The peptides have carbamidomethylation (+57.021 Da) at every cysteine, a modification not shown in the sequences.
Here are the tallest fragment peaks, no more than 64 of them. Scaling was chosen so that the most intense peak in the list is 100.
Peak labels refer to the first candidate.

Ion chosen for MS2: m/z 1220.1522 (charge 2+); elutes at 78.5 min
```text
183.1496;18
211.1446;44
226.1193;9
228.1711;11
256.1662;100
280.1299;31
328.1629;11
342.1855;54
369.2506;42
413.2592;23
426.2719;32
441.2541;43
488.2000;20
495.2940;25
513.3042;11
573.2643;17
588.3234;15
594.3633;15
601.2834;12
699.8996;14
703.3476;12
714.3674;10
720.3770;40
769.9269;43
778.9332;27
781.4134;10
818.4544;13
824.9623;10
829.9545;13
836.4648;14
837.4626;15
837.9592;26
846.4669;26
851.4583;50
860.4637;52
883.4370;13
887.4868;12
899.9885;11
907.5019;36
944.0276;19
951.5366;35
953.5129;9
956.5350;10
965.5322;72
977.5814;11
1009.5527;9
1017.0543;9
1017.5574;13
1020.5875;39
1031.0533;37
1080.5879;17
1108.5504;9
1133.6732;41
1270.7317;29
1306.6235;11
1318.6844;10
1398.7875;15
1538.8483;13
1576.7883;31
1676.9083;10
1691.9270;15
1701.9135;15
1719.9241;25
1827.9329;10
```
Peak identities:
m/z 280.1299: y2 +FN
m/z 720.3770: y6
m/z 883.4370: y7 +Y
m/z 1306.6235: y11
m/z 1827.9329: y16
m/z 256.1662: b2 +[Carbamyl]-LV
m/z 369.2506: b3 +L
m/z 426.2719: b4 +G
m/z 513.3042: b5 +S
m/z 836.4648: b8 +VSH
m/z 907.5019: b9 +A
m/z 1020.5875: b10 +L
m/z 1133.6732: b11 +L
m/z 1270.7317: b12 +H
m/z 1398.7875: b13 +Q
m/z 699.8996: b13++
m/z 778.9332: b15++ +GT
m/z 1719.9241: b16 +Y
m/z 860.4637: b16++
m/z 965.5322: b18++ +PL
m/z 1031.0533: b19++ +M
m/z 1080.5879: b20++ +V
m/z 703.3476: y6-NH3
m/z 495.2940: b5-H2O
m/z 594.3633: b6-H2O
m/z 818.4544: b8-H2O
m/z 1538.8483: b15-H2O
m/z 769.9269: b15-H2O++
m/z 1701.9135: b16-H2O
m/z 851.4583: b16-H2O++
m/z 899.9885: b17-H2O++
m/z 956.5350: b18-H2O++
m/z 228.1711: a2
m/z 1691.9270: a16
m/z 183.1496: int PL-CO
m/z 211.1446: int PL
m/z 342.1855: int PLM
m/z 441.2541: int PLMV
m/z 588.3234: int PLMVF
Hits: {"[Carbamyl]-LVLGSVSHALLHQGTYPLMVFN": 0.70, "something unlisted": 0.30}
Observed mass: 2438.290 Da

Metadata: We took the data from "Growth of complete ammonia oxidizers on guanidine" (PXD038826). Sampled organism(s): Candidatus Nitrospira inopinata. Proteomics of the comammox bacterium Nitrospira inopinata grown on guanidine or ammonium as sole substrate. The design compares protein expression between the two substrate treatments, with replicate cultures. Digestion was done with trypsin. Tandem mass spectra were obtained on Q Exactive HF by means of HCD fragmentation.